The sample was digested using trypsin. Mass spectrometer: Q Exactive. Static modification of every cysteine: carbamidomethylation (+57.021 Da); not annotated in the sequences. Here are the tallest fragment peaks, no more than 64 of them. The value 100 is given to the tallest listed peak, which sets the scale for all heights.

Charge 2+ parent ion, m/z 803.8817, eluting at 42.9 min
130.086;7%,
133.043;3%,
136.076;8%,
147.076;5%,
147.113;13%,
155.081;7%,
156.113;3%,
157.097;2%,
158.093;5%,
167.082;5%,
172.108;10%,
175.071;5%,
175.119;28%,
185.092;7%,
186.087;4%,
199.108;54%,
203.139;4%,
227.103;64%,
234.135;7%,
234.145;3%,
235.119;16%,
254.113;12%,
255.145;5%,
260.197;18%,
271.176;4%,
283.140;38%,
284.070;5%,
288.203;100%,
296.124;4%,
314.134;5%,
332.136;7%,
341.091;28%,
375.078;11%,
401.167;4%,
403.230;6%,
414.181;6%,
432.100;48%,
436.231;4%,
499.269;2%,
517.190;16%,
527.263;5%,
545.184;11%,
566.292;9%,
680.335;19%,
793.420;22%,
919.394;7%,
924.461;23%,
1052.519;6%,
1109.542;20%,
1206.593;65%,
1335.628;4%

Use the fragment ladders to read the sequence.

The precursor ion (m/z 803.8817, charge 2+) has a neutral mass of 1605.749 Da.

y ladder (C-terminus first), start = water + proton (19.018):
y1 175.119: +156.101 = R
y2 288.203: +113.084 = L/I
y3 403.230: +115.027 = D
y4 566.292: +163.062 = Y
y5 680.335: +114.043 = N
y6 793.420: +113.085 = L/I
y7 924.461: +131.041 = M
y8 1052.519: +128.058 = Q
y9 1109.542: +57.023 = G
y10 1206.593: +97.051 = P
y11 1335.628: +129.035 = E
The gap from the last y ion to the whole peptide (MH+) is 271.13, which corresponds to maybe D + R; order not shown

b ladder, read from the N-terminal end, beginning with a proton (1.007):
b2 175.071: +174.064 = maybe S + S
b4 401.167: +226.096 = maybe E + P; order not shown

The complement of y 1335.628 lies 97.06 from b 175.071: P

Together the steps give (174.064 Da)PEPGQMLNYDLR, with each open stretch written as its mass. Mass does not tell L from I, so L stands for either.

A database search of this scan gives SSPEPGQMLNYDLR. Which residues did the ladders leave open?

The gap of 174.064 is SS, calculated 174.064.
Total: 1605.746 Da calculated, 1605.749 Da from the precursor.

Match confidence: 99%
Peak identities:
- 136.076: immonium Y
- 147.076: a2
- 155.081: internal PG
- 157.097: internal SP-CO
- 158.093: y1-NH3
- 167.082: internal SP-H2O
- 175.071: b2
- 175.119: y1
- 185.092: internal SP
- 186.087: internal GQ
- 199.108: internal PE-CO
- 227.103: internal PE
- 254.113: b3-H2O
- 271.176: y2-NH3
- 283.140: internal PGQ
- 288.203: y2
- 296.124: internal SPE-H2O
- 314.134: internal SPE
- 401.167: b4
- 403.230: y3
- 414.181: internal PGQM
- 527.263: internal PGQML
- 566.292: y4
- 680.335: y5
- 793.420: y6
- 924.461: y7
- 1052.519: y8
- 1109.542: y9
- 1206.593: y10
- 1335.628: y11